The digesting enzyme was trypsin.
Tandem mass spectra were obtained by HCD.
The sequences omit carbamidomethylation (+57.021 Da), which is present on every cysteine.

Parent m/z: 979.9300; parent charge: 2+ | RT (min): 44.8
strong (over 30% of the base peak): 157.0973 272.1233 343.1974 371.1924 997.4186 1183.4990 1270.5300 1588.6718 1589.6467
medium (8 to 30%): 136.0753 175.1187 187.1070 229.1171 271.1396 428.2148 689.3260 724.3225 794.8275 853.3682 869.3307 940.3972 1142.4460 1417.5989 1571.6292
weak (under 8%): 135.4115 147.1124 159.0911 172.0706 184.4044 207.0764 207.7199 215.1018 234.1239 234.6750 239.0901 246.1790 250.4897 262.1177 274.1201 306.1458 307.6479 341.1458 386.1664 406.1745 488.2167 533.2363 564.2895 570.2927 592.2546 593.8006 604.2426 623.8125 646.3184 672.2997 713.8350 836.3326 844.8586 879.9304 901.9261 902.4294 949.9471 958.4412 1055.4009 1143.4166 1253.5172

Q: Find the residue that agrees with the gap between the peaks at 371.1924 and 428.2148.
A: A residue mass of 57.0215, that of glycine (G), matches the observed gap of 57.0224.

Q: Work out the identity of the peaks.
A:
147.1124: y1 +K
564.2895: y4 +CTR
724.3225: y5 +C
853.3682: y6 +E
940.3972: y7 +S
997.4186: y8 +G
1183.4990: y9 +W
592.2546: y9^2
1270.5300: y10 +S
1417.5989: y11 +F
1588.6718: y13 +GN
794.8275: y13^2
157.0973: b1 +[Carbamyl]-L
272.1233: b2 +D
371.1924: b3 +V
428.2148: b4 +G
689.3260: b6 +NF
836.3326: y6-17
1571.6292: y13-17
672.2997: b6-17
343.1974: a3
172.0706: internal-GN
187.1070: internal-DV-28
215.1018: internal-DV
234.1239: internal-NF-28
262.1177: internal-NF
271.1396: internal-VGN
274.1201: internal-SW
386.1664: internal-DVGN
406.1745: internal-GNFS
159.0911: immonium W

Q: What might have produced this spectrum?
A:
  [Carbamyl]-LDVGNFSWGSECCTRK 99%

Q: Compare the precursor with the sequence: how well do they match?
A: Error +2.2 ppm vs. calculated m/z 979.9278.

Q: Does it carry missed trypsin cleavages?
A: Number missed: 1, directly after R15.